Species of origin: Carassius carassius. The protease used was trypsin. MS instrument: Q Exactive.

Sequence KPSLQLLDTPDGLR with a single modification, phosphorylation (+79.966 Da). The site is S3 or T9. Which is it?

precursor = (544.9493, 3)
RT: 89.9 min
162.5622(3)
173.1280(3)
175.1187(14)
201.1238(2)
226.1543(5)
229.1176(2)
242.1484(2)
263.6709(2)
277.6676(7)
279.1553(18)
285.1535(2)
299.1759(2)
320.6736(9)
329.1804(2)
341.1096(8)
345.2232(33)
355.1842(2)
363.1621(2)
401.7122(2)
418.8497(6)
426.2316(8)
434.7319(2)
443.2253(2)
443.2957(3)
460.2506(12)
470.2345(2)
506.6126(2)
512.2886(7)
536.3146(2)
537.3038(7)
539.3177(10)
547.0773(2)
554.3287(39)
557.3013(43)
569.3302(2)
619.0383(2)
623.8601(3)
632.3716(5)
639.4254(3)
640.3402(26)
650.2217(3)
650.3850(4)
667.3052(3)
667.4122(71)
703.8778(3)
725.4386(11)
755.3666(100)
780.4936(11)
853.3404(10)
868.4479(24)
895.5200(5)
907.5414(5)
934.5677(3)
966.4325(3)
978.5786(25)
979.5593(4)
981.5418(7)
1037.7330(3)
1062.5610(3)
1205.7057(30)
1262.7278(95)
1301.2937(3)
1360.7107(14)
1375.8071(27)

The signal assigned to b5 at 554.3287, b6 at 667.4122 and b7 at 780.4936 is compatible with T9 and not with S3. site: T9 | peptide: KPSLQLLDT(+79.97)PDGLR.

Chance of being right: 99%
Annotated peaks:
m/z 175.1187: y1
m/z 345.2232: y3
m/z 460.2506: y4
m/z 557.3013: y5
m/z 279.1553: y5++
m/z 853.3404: y7
m/z 966.4325: y8
m/z 226.1543: b2
m/z 554.3287: b5
m/z 277.6676: b5++
m/z 667.4122: b6
m/z 780.4936: b7
m/z 895.5200: b8
m/z 443.2253: y4-NH3
m/z 640.3402: y6-H3PO4
m/z 320.6736: y6-H3PO4++
m/z 755.3666: y7-H3PO4
m/z 868.4479: y8-H3PO4
m/z 434.7319: y8-H3PO4++
m/z 981.5418: y9-H3PO4
m/z 703.8778: y13-H3PO4++
m/z 536.3146: b5-H2O
m/z 537.3038: b5-NH3
m/z 650.3850: b6-NH3
m/z 512.2886: precursor-H3PO4+++
m/z 173.1280: int. SL-CO
m/z 201.1238: int. SL
m/z 229.1176: int. LD
m/z 242.1484: int. LQ
m/z 329.1804: int. SLQ
m/z 426.2316: int. PSLQ
m/z 539.3177: int. PSLQL